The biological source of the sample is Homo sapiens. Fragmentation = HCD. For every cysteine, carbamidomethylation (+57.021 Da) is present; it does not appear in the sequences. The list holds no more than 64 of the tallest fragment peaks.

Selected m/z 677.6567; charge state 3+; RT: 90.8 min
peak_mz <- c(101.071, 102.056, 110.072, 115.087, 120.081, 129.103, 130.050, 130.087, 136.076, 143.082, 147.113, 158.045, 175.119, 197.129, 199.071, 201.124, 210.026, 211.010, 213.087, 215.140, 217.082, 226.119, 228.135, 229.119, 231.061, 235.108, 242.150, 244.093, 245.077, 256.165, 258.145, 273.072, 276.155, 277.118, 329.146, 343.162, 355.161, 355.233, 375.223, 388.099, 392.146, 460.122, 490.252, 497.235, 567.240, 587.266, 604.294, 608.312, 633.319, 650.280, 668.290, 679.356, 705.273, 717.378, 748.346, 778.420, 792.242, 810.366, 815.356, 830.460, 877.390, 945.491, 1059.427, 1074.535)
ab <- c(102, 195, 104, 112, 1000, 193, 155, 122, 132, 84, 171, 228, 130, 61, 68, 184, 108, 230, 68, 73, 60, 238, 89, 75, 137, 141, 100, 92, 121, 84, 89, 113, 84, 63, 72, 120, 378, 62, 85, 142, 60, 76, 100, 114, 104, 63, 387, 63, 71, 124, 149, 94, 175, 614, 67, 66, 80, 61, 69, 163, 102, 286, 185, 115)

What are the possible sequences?
AAPQEPDTFEDIINDVEK (prob. 0.99)

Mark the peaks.
101.071 imm. Q
102.056 imm. E
115.087 a2+
120.081 imm. F
129.103 y1-H2O+
130.087 y1-NH3+
143.082 b2+
147.113 y1+
258.145 y2-H2O+
276.155 y2+
329.146 int. NDV
343.162 int. IND
355.161 int. PQE
375.223 y3+
392.146 int. FED
490.252 y4+
497.235 b5+
567.240 int. PQEPD
587.266 y5-NH3+
604.294 y5+
668.290 int. PQEPDT
705.273 int. PDTFED
717.378 y6+
810.366 b8+
830.460 y7+
945.491 y8+
1074.535 y9+